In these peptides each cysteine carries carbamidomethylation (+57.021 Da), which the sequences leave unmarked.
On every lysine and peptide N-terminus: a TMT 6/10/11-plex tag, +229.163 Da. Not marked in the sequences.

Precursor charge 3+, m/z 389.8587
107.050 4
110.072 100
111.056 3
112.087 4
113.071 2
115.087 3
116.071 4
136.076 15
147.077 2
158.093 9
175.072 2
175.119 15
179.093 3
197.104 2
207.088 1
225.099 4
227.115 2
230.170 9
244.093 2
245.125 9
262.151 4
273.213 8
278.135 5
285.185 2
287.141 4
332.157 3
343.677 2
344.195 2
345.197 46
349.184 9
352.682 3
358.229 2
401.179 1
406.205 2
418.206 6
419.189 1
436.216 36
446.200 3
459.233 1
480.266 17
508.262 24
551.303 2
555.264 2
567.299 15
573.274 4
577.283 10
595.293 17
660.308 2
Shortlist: {"DYSHSSSR": 0.99}
Calculated mass: 1166.5519 Da
Mass error: +2.0 ppm
Share of listed intensity explained: 88%
Backbone bonds with an ion: 7 of 7
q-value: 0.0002
Observed mass: 1166.554 Da
Labelled peaks: Imm-H at 110.072; b1 at 345.197; y4 at 436.216; b2 at 508.262; b3 at 595.293; a2 at 480.266; Imm-Y at 136.076; y1 at 175.119; a3 at 567.299; b3-H2O at 577.283; y1-NH3 at 158.093; cleaved tag at 230.170; y3 at 349.184; y2-NH3 at 245.125; y4-H2O at 418.206; y5-H2O²⁺ at 278.135; y5 at 573.274; Imm-R-NH3 at 112.087; SH internal at 225.099; y5²⁺ at 287.141; y2 at 262.151; y3-NH3 at 332.157; SS internal at 175.072; SH-CO internal at 197.104; y6 at 660.308; SS-CO internal at 147.077; y5-H2O at 555.264; y4-NH3 at 419.189; SH-H2O internal at 207.088

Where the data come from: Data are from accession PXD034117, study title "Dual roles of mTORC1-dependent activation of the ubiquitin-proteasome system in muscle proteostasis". Derived from Mus musculus. The peptides result from digestion with trypsin. Source instrument: Q Exactive HF.